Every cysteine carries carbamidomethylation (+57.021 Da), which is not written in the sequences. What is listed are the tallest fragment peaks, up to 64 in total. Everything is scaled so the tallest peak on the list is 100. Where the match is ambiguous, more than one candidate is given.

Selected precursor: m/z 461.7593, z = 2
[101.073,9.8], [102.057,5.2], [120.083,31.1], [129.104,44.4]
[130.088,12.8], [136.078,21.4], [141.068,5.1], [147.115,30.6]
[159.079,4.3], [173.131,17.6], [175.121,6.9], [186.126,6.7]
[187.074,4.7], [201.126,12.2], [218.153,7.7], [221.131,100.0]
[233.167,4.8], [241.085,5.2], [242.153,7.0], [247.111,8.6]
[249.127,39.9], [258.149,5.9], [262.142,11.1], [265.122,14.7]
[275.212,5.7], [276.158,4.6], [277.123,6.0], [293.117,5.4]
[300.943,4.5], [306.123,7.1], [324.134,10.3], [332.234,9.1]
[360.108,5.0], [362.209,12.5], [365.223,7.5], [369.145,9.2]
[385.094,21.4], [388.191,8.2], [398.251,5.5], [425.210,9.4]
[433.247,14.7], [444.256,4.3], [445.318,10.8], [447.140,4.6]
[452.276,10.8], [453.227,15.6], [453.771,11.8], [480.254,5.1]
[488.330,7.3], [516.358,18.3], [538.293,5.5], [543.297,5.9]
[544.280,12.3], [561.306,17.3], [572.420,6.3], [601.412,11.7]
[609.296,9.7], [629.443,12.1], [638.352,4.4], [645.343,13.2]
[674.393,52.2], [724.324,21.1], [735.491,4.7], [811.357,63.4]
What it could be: {"TFLQASQK": 0.99}
Modifications: none | Elemental formula: C41H67N11O13 | Monoisotopic mass: 921.4920 Da | Matched intensity: 44% | Backbone bonds with an ion: 5 of 7 | Species: Carnobacterium maltaromaticum
Fragment ions: 101.073 -> imm Q, 120.083 -> imm F, 129.104 -> y1-H2O, 130.088 -> y1-NH3, 147.115 -> y1, 221.131 -> a2, 249.127 -> b2, 258.149 -> y2-NH3, 362.209 -> b3, 433.247 -> y4, 543.297 -> b5-H2O, 544.280 -> b5-NH3, 561.306 -> b5, 674.393 -> y6
Probably mixed in: ISDEDFAK [z=2] - 201.126 -> b2, 218.153 -> y2, 365.223 -> y3, 480.254 -> y4, 609.296 -> y5, 724.324 -> y6, 811.357 -> y7

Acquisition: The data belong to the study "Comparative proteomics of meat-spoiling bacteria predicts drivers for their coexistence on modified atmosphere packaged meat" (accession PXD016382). Sample conditions: material: bacterial cells; medium: meat simulation medium; time: exponential growth phase. Digested with trypsin. Instrument used: Q Exactive HF-X. Fragmentation used: HCD.